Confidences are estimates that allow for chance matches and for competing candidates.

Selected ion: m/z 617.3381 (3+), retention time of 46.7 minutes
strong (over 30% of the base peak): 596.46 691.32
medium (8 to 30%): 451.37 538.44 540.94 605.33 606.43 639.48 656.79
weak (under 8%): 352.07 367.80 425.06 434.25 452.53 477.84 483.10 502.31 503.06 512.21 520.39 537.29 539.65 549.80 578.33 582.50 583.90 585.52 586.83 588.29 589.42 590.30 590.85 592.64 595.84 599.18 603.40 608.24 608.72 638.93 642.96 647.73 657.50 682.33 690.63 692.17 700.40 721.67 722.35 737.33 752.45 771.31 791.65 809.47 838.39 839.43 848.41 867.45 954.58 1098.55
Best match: [TMTpro]-SSSETASSGLTSK[TMTpro] (probable)
Precursor mass error: -0.1 ppm
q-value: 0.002
Protein: CDKN2A-interacting protein (Cdkn2aip, Q8BI72)
Neutral mass: 1848.992 Da
Residues the ladder does not order: S1-A6, S7-G9
Explained peaks: 451.37 = y1, 452.53 = y1 M+1, 538.44 = y2, 540.94 = b9-H2O²⁺, 549.80 = b9²⁺, 639.48 = y3, 656.79 = b11²⁺, 691.32 = b12-H2O²⁺, 700.40 = b12²⁺, 867.45 = b6, 1098.55 = b9

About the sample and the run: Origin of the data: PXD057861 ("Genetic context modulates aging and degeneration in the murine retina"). The sample derives from Mus musculus. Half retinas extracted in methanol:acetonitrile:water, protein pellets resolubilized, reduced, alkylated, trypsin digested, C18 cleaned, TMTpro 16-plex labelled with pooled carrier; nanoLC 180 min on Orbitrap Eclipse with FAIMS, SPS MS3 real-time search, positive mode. Recorded for this sample: material: retina; mixed conditions: nine mouse strains at 4, 12 and 18 months, both sexes, plus pooled carrier channel. Proteolysis: trypsin. Acquisition details: instrument Orbitrap Eclipse, fragmentation CID. Fragment masses are of low resolution, good to about 0.5 m/z.